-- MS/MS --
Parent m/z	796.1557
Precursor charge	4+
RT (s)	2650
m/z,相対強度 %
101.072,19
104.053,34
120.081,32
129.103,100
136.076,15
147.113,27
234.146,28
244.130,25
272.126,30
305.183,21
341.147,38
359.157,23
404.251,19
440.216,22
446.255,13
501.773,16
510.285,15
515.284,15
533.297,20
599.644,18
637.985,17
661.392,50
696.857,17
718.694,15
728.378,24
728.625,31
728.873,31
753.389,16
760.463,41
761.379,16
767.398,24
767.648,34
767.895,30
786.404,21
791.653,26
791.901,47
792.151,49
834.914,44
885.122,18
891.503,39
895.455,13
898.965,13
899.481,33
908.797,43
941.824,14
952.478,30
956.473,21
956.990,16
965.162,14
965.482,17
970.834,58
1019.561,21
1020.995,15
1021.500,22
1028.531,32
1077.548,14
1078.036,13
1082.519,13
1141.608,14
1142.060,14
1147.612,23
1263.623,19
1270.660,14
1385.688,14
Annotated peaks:
y1 +K	147.113
y2 +S	234.146
y3 +A	305.183
y4 +V	404.251
y5 +E	533.297
y6 +K	661.392
y7 +V	760.463
y8 +M	891.503
y8^2	446.255
y9 +Q	1019.561
y9^2	510.285
y11 +GA	1147.612
y13^2 +NM	696.857
y14^2 +E	761.379
y15^2 +F	834.914
y16^2 +K	898.965
y16^3	599.644
y17^2 +D	956.473
y17^3	637.985
y18^2 +E	1020.995
y19^2 +L	1077.548
y19^3	718.694
y20^2 +E	1142.060
y23^3 +KEI	885.122
y24^3 +A	908.797
y25^3 +V	941.824
y26^3 +S	970.834
y26^4	728.378
y28^4 +GV	767.398
b3 +DGV	272.126
b4 +S	359.157
b8	786.404
b9 +I	899.481
b10 +E	1028.531
b11 +L	1141.608
b12 +E	1270.660
b13 +D	1385.688
b16^2 +KFE	895.455
b17^2 +N	952.478
y1-H2O	129.103
y5-H2O	515.284
y9-NH3^2	501.773
b4-H2O	341.147
b5-H2O	440.216
a3	244.130
p-H2O^4	791.653
p-NH3^4	791.901
imm(Q)	101.072
imm(M)	104.053
imm(F)	120.081
y26^4 isotope	728.625
y26^4 2nd isotope	728.873
y28^4 isotope	767.648
y28^4 2nd isotope	767.895
p-NH3^4 isotope	792.151
y18^2 isotope	1021.500
Suggested sequence: DGVSVAKEIELEDKFENMGAQMVKEVASK (0.99)
Modified residues: none
Formula: C136H225N35O48S2
Monoisotopic mass: 3180.5683 Da
Explained intensity: 92%
Backbone bonds with an ion: 25 of 28
Protein: Chaperonin GroEL (groEL, Q72AL6)
Protein positions: 52-80
Taxon: Nitratidesulfovibrio vulgaris
Measured neutral mass: 3180.594 Da

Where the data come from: Species in the dataset: Nitratidesulfovibrio vulgaris str. Hildenborough and Methanococcus maripaludis S2. Sample details: material: whole cells; medium: CCMA medium, anaerobic, 37 °C; time: stationary phase. Enzymatic digestion was performed using trypsin. Mass spectrometer Orbitrap Exploris 480, fragmentation HCD.